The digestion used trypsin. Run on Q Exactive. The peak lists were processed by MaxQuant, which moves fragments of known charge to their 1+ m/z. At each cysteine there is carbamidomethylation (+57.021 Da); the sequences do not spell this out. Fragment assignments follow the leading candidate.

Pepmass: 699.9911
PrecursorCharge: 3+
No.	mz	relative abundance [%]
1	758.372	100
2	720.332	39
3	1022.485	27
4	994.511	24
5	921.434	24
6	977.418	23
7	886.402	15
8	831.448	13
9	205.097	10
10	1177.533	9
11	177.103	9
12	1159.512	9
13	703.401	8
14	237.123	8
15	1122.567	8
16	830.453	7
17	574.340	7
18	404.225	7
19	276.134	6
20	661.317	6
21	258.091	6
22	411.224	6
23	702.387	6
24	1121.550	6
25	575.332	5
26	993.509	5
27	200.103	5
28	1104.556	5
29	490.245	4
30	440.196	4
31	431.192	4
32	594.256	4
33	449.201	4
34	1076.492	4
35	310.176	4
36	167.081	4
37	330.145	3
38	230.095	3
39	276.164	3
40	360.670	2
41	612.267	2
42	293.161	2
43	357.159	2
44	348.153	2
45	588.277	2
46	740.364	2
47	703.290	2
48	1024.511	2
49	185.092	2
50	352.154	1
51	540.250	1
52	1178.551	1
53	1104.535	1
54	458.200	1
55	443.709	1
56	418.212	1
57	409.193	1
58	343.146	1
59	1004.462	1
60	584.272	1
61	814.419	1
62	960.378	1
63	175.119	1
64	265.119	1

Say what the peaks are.
167.081 -> PS-H2O internal | 185.092 -> PS internal | 230.095 -> PC-CO internal | 237.123 -> TY-CO internal | 258.091 -> PC internal | 265.119 -> TY internal | 310.176 -> y2 | 330.145 -> YPS-H2O internal | 348.153 -> YPS internal | 352.154 -> b6-NH3^2 | 357.159 -> PCV internal | 360.670 -> b6^2 | 409.193 -> b7^2 | 411.224 -> y3 | 449.201 -> TYPS internal | 588.277 -> b5-NH3 | 612.267 -> PSYTY internal | 661.317 -> y5 | 720.332 -> b6 | 740.364 -> y6-H2O | 758.372 -> y6 | 921.434 -> y7 | 960.378 -> b8-NH3 | 977.418 -> b8 | 1004.462 -> y8-H2O | 1022.485 -> y8 | 1076.492 -> b9 | 1104.535 -> y9-NH3 | 1121.550 -> y9 | 1159.512 -> b10-H2O | 1177.533 -> b10

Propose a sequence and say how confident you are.
1) KAYNQDPCVTYPSYTYK (confidence 99%)

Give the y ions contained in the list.
y2, y3, y5, y6, y7, y8 and y9.

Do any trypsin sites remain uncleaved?
No cut occurred after K1, so the count is 1.

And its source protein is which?
ShKT domain-containing protein (NEMVEDRAFT_v1g241092, A7RW24), residues 100 to 116.